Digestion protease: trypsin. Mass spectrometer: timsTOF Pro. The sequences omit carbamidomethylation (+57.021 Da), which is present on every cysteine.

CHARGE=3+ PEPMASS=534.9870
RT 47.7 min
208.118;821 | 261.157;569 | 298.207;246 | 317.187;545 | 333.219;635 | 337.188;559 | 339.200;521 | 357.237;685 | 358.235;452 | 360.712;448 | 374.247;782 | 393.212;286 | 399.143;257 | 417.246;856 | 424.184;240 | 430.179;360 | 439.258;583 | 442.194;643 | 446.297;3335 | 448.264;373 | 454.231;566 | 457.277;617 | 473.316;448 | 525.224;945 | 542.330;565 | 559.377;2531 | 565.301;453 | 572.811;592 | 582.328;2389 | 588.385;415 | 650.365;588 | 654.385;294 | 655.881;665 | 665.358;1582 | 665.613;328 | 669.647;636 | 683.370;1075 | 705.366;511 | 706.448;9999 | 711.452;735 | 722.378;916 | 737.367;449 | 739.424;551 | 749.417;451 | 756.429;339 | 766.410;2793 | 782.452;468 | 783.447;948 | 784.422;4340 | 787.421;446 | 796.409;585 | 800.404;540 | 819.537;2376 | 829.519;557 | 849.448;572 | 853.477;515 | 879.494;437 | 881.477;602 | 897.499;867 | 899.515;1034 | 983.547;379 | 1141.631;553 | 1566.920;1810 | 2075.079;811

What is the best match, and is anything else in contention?
KLNPETTLFLIVSK
Assignment confidence: high, 99%
Could also be: none found

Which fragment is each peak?
261.157 int. LF, 333.219 y3, 339.200 b3-NH3, 442.194 int. NPET, 446.297 y4, 454.231 int. LNPE, 559.377 y5, 565.301 b5-NH3, 582.328 b5, 665.358 b6-H2O, 683.370 b6, 706.448 y6, 756.429 a7, 766.410 b7-H2O, 784.422 b7, 819.537 y7, 879.494 b8-H2O, 897.499 b8